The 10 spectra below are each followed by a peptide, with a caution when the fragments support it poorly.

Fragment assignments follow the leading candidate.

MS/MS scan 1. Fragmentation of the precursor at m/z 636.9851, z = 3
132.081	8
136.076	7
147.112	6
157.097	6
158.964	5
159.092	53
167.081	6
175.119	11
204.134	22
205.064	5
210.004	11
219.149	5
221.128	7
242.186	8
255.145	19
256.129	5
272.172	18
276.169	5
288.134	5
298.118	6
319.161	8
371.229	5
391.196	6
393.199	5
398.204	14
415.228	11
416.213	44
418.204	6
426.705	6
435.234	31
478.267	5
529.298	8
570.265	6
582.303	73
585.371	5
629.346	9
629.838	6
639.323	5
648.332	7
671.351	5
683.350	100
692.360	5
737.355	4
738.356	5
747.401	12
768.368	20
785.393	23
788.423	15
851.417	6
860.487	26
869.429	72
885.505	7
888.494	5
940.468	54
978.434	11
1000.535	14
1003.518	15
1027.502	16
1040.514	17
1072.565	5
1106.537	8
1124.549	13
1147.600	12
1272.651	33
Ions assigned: 136.08: Y immonium, 159.09: W immonium, 175.12: y1, 242.19: b2, 255.15: y2-NH3, 256.13: internal PSA, 272.17: y2, 288.13: internal WT, 371.23: b3, 393.20: b6(2+), 418.20: y3-NH3, 426.71: y6-NH3(2+), 435.23: y3, 582.30: y4, 671.35: b5, 683.35: y5, 768.37: b6-NH3, 785.39: b6, 851.42: y6-H2O, 869.43: y6, 940.47: y7, 1027.50: y8, 1040.51: b9, 1106.54: y9-H2O, 1124.55: y9
ID: LKEWNNPSAWTFYPR
Estimated probability: 0.99
Modifications: none
Elemental formula: C91H125N23O23
Theoretical neutral mass: 1907.9319 Da
Stretches of unproven order: L1-K2, W4-N5

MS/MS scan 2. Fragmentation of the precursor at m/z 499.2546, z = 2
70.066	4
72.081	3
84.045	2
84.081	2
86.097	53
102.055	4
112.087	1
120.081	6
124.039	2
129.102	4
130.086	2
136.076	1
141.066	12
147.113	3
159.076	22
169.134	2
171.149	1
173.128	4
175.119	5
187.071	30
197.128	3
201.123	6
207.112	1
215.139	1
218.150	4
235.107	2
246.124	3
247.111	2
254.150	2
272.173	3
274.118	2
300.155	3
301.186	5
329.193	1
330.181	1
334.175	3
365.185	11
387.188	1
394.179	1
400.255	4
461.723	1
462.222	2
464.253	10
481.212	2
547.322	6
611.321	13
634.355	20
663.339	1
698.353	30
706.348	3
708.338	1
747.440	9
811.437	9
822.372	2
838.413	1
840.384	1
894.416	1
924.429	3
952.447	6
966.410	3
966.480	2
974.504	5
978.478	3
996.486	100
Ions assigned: 72.08: V immonium, 84.05: E-H2O immonium, 84.08: K-NH3 immonium, 86.10: L/I immonium, 102.06: E immonium, 120.08: F immonium, 129.10: y1-H2O, 130.09: y1-NH3, 147.11: y1, 159.08: a2, 187.07: b2, 201.12: y2-NH3, 207.11: internal SF-CO, 218.15: y2, 235.11: internal SF, 247.11: internal VM[+15.9949], 300.16: b3, 301.19: y3-CH4SO, 334.18: internal SFV, 365.19: y3, 387.19: b4, 394.18: internal FVM[+15.9949], 400.26: y4-CH4SO, 464.25: y4, 481.21: internal SFVM[+15.9949], 547.32: y5-CH4SO, 611.32: y5, 634.36: y6-CH4SO, 698.35: y6, 747.44: y7-CH4SO, 811.44: y7
ID: GELSFVM[+15.9949]AK
Estimated probability: 0.99
Modifications: oxidation on M7
Elemental formula: C44H72N10O14S
Theoretical neutral mass: 996.4950 Da
Stretches of unproven order: G1-E2

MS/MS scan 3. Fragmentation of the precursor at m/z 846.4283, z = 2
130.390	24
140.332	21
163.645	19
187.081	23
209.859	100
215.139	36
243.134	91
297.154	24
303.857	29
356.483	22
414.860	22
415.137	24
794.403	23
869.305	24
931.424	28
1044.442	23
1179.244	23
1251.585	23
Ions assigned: 215.14: a2, 243.13: b2, 794.40: y6, 1251.59: y10
ID: IEVVDDNIEEVVYR
Estimated probability: 0.60
Could also be: something unlisted (prob. 0.40)

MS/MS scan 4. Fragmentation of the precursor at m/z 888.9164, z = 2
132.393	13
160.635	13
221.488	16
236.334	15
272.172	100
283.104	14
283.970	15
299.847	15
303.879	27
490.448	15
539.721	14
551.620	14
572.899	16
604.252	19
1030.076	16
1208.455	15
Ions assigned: 272.17: y2, 604.25: y5
ID: TGLTLEQIDAMGC[+57.0215]DPR
Estimated probability: 0.60
Could also be: something unlisted (prob. 0.40)

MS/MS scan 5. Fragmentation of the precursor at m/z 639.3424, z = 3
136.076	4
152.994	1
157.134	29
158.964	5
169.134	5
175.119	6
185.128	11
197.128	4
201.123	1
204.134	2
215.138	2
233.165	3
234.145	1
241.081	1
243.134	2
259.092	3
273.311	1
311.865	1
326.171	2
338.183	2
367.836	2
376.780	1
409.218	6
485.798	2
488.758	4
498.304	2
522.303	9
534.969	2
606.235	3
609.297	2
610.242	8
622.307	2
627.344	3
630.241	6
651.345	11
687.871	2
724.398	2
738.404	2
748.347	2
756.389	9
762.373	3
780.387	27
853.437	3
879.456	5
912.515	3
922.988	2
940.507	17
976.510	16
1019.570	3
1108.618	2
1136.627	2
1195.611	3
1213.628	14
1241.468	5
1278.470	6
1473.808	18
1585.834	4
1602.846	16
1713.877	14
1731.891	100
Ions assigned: 136.08: Y immonium, 157.13: a2, 169.13: internal PV-CO, 175.12: y1, 185.13: b2, 197.13: internal PV, 215.14: internal LE-CO, 241.08: internal EE-H2O, 243.13: internal LE, 259.09: internal EE, 326.17: internal EPV, 338.18: y2, 409.22: y3, 488.76: y8(2+), 498.30: internal EVRL, 522.30: y4, 651.35: y5, 687.87: y11(2+), 762.37: y6-H2O, 780.39: y6, 879.46: y7, 912.52: a8, 922.99: y15(2+), 940.51: b8, 976.51: y8, 1136.63: b10, 1473.81: y12, 1602.85: y13, 1713.88: y14-H2O, 1731.89: y14
ID: ALEEVRLEPVEEIAYR
Estimated probability: 0.99
Modifications: none
Elemental formula: C85H138N22O28
Theoretical neutral mass: 1915.0051 Da
Stretches of unproven order: R6-E8

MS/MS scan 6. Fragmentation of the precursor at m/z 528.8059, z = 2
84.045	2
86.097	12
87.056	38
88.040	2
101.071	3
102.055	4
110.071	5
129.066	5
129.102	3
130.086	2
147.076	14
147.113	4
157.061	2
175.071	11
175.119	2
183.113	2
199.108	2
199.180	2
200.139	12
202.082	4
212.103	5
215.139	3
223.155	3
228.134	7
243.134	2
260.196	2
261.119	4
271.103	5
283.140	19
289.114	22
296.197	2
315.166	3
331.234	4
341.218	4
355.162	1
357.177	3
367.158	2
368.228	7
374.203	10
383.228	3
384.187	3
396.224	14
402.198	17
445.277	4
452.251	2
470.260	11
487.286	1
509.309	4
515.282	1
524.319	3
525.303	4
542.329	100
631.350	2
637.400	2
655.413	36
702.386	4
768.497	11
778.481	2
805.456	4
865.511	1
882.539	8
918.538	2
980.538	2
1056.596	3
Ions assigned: 86.10: L/I immonium, 87.06: N immonium, 129.10: y1-H2O, 130.09: y1-NH3, 147.08: a2, 147.11: y1, 157.06: b2-H2O, 175.07: b2, 200.14: internal NL-CO, 202.08: internal SN, 212.10: internal PN, 228.13: internal NL, 260.20: y2, 261.12: a3, 271.10: b3-H2O, 283.14: internal PNA, 289.11: b3, 315.17: internal SNL, 331.23: y3, 341.22: internal NLI, 374.20: a4, 384.19: b4-H2O, 396.22: internal IPNA, 402.20: b4, 445.28: y4, 487.29: a5, 515.28: b5, 525.30: y5-NH3, 542.33: y5, 655.41: y6, 768.50: y7, 865.51: y8-NH3, 882.54: y8
ID: SSNLIPNALK
Estimated probability: 0.99
Modifications: none
Elemental formula: C46H81N13O15
Theoretical neutral mass: 1055.5975 Da
Stretches of unproven order: none

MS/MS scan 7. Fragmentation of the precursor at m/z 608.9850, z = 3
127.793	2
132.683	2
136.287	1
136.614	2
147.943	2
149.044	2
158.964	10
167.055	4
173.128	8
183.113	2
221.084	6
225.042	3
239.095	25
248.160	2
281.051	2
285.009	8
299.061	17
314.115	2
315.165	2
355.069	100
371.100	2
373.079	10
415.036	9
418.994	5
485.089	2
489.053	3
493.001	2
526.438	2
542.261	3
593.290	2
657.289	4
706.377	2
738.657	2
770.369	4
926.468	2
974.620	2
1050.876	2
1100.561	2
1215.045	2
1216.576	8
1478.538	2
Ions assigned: 173.13: a2, 183.11: b2-H2O, 315.17: b3, 542.26: y4, 593.29: y5-CH4SO, 657.29: y5, 706.38: y6-CH4SO, 770.37: y6, 926.47: y8
ID: SLNIQLETGVLDTM[+15.9949]FK
Estimated probability: 0.90
Modifications: oxidation on M14
Elemental formula: C80H133N19O27S
Theoretical neutral mass: 1823.9339 Da
Stretches of unproven order: S1-N3, I4-T8, G9-V10, T13-K16

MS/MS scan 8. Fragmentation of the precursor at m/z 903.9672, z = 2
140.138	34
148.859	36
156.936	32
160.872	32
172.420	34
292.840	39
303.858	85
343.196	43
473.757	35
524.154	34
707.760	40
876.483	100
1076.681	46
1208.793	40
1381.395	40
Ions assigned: 343.20: b3, 876.48: y7
ID: TLQVTSWDPEIKFDK
Estimated probability: 0.60
Could also be: something unlisted (prob. 0.40)

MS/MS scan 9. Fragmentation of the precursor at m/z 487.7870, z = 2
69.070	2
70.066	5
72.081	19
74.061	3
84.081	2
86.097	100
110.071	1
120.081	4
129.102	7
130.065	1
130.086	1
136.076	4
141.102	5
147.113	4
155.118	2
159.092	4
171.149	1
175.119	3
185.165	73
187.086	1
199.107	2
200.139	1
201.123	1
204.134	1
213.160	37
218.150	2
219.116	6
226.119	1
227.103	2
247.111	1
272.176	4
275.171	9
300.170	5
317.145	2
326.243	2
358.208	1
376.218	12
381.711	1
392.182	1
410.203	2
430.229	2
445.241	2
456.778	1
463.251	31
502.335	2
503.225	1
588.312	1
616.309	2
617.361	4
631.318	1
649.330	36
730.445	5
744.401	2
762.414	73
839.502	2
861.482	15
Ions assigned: 72.08: V immonium, 74.06: T immonium, 84.08: K-NH3 immonium, 86.10: L/I immonium, 129.10: y1-H2O, 130.09: y1-NH3, 147.11: y1, 159.09: W immonium, 185.17: a2, 200.14: y2-H2O, 201.12: y2-NH3, 213.16: b2, 218.15: y2, 272.18: internal LW-CO, 275.17: y3, 300.17: internal LW, 317.15: internal STGA, 326.24: b3, 358.21: y4-H2O, 376.22: y4, 381.71: y7(2+), 445.24: y5-H2O, 463.25: y5, 631.32: y6-H2O, 649.33: y6, 744.40: y7-H2O, 762.41: y7, 861.48: y8
ID: IVLWSTGAK
Estimated probability: 0.99
Modifications: none
Elemental formula: C46H75N11O12
Theoretical neutral mass: 973.5597 Da
Stretches of unproven order: none

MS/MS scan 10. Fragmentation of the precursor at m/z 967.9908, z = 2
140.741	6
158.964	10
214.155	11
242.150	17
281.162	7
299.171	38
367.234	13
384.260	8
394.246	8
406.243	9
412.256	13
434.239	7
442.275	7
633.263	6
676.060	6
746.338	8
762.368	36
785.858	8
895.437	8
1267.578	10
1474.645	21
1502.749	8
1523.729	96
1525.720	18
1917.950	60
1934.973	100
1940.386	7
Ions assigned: 384.26: a4, 394.25: b4-H2O, 412.26: b4, 746.34: y7-NH3, 762.37: y13(2+), 1523.73: y13, 1934.97: precursor
ID: NVVVDEQFKLSMNQGAR
Estimated probability: 0.60
Could also be: something unlisted (prob. 0.40)

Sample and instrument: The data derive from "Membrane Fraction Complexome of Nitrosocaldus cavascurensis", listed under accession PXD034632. Sample: Candidatus Nitrosocaldus cavascurensis. The study investigates the subunit composition of the archaeal ammonia monooxygenase (AMO) complex using blue-native PAGE complexome profiling of membrane protein complexes. This dataset covers the thermophilic ammonia-oxidizing archaeon Nitrosocaldus cavascurensis, grown as a bioreactor batch culture; selected gel bands from one membrane preparation were analysed by mass spectrometry. For digestion, trypsin was used. Instrument used: Q Exactive HF. Multiply charged fragments may be listed at their singly charged m/z, since the data were charge-deconvoluted.